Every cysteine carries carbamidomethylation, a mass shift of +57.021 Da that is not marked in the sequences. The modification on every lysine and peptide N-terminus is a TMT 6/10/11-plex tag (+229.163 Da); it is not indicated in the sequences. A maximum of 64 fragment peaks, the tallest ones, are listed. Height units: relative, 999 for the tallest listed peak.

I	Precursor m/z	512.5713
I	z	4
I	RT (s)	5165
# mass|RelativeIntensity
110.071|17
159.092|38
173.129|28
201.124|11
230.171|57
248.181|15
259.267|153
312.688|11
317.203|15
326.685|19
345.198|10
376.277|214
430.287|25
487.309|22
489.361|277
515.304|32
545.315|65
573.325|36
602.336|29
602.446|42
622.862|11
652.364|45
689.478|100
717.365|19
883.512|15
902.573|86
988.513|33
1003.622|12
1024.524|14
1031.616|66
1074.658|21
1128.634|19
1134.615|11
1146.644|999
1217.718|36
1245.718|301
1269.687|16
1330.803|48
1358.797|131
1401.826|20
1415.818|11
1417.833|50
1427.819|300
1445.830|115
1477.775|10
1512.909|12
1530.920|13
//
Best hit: SLN(deam)KEDVLSILK
Match confidence: 0.99
Modified residues: deamidation on N3
Elemental formula: C84[13C]12H166N17[15N]3O27
Monoisotopic mass: 2046.2545 Da
Error: +0.8 ppm
Matched intensity: 85%
From protein: Probable NADH-dependent butanol dehydrogenase 1 (yugJ, O05239)
Position in protein: 373-384
Protein's organism: Bacillus subtilis
Neutral mass: 2046.256 Da
Fragment annotation:
173.129  internal LS-CO
201.124  internal LS
230.171  intact tag
317.203  b1
376.277  y1
430.287  b2
487.309  internal KE
489.361  y2
545.315  b3
602.336  internal N(deam)KE
602.446  y3
689.478  y4
717.365  internal N(deam)KED
902.573  b4
1003.622  a5
1031.616  b5
1128.634  b6-H2O
1146.644  b6
1217.718  a7
1245.718  b7
1330.803  a8
1358.797  b8
1417.833  a9
1427.819  b9-H2O
1445.830  b9

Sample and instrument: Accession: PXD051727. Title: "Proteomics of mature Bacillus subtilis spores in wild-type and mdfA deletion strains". The biological source of the sample is Bacillus subtilis PY79. Digested with trypsin. Which instrument? Orbitrap Fusion.